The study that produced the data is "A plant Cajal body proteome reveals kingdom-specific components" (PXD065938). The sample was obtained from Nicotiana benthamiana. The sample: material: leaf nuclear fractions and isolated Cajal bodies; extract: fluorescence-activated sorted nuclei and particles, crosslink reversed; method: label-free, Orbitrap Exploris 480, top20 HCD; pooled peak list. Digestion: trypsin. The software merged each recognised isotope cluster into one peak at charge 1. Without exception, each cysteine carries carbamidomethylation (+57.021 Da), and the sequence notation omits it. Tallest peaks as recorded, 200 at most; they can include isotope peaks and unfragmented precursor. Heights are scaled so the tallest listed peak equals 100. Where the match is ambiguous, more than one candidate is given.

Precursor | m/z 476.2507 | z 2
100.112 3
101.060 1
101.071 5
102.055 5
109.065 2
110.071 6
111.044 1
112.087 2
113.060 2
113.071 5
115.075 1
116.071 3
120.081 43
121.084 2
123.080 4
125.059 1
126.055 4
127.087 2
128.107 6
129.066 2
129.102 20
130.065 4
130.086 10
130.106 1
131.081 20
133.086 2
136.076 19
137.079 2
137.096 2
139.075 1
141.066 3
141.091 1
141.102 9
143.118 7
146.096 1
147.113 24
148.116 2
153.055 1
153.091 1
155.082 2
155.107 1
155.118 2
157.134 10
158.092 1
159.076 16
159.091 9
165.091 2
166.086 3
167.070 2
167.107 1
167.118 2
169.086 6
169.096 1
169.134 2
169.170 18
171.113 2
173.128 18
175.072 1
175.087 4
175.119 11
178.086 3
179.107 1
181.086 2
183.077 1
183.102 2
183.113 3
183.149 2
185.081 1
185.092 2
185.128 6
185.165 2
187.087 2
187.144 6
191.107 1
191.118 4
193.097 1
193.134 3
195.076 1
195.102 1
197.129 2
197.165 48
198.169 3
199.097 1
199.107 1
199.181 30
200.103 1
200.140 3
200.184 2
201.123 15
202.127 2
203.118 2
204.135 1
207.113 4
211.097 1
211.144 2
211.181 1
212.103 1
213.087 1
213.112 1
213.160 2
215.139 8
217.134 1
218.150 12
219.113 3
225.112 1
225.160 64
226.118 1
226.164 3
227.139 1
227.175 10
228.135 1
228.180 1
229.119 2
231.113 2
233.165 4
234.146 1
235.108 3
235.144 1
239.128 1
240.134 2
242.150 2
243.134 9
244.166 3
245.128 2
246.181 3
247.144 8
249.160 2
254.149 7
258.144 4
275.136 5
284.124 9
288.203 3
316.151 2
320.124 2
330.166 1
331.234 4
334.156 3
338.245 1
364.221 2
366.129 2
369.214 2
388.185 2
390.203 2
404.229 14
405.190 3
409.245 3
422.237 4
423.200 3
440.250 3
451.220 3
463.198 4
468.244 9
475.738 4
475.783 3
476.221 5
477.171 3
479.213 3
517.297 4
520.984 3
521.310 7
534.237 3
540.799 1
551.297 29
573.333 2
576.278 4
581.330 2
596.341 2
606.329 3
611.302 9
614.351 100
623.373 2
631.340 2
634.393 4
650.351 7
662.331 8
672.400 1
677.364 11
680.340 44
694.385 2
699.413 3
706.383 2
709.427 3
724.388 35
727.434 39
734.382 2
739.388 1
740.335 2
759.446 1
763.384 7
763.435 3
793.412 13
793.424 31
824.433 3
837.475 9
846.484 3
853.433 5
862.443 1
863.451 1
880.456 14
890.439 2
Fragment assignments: 147.11 y1, 218.15 y2, 404.23 y3, 551.30 y4, 680.34 y5, 793.42 y6, 880.46 y7, 159.08 b2, 129.10 y1-H2O, 130.09 y1-NH3, 200.14 y2-H2O, 201.12 y2-NH3, 662.33 y5-H2O, 862.44 y7-H2O, 141.07 b2-H2O, 254.15 b3-H2O, 131.08 a2, 244.17 a3, 330.17 int(SLE), 390.20 int(LEF), 405.19 int(FWA), 463.20 int(EFW), 534.24 int(EFWA), 576.28 int(LEFW), 102.06 E immonium, 120.08 F immonium, 159.09 W immonium, 121.08 F immonium isotope, 130.11 y1-H2O isotope, 148.12 y1 isotope, 202.13 y2-NH3 isotope
Sequences that fit: {"ASLEFWAK": "99%"}
PTMs: none | Monoisotopic mass: 950.4862 Da | Precursor error: +0.7 ppm | Residues whose order the peaks leave open: none